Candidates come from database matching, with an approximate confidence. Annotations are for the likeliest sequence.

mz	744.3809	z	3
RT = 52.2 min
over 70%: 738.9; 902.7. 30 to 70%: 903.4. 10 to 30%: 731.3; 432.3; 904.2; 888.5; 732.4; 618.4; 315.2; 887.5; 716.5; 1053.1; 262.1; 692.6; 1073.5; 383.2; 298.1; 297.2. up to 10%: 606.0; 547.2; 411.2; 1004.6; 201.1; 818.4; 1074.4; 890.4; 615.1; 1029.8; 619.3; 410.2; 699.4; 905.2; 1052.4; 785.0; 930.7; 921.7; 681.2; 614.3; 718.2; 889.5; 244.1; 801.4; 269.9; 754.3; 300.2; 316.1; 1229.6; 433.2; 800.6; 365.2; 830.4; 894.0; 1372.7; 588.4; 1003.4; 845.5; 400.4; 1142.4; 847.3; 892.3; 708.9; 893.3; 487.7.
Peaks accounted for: 262.1 y2 +DK, 432.3 y4 +GI, 547.2 y5 +D, 618.4 y6 +A, 731.3 y7 +I, 830.4 y8 +V, 887.5 y9 +G, 1073.5 y11 +SV, 902.7 y17++, 315.2 b3 +QGE, 244.1 y2-H2O, 297.2 b3-H2O, 298.1 b3-NH3, 410.2 b4-H2O, 411.2 b4-NH3, 692.6 b13-H2O++, 433.2 y4 isotope, 619.3 y6 isotope, 1074.4 y11 isotope
Candidate: QGEIPYREGQSVGVIADGIDK (confidence 0.99)
Modifications: none; Molecular formula: C96H155N27O34; Intensity explained: 39%; Cleavages seen: 10 of 20; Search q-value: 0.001; Precursor neutral mass: 2230.121 Da; Termini: one end was not made by the enzyme; Order not fixed by the main ion series: Q1-E3, P5-Q10, S11-V12, G18-I19, D20-K21

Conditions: Species: Arabidopsis thaliana. Sample conditions: genotype: DCS5 overexpression (YFP tag); treatment: immunoprecipitation bait DCS5 (YFP tag). The digest was prepared with trypsin. Spectra were recorded on Orbitrap Fusion using HCD fragmentation. The fragment scans are low resolution (about ±0.5 m/z).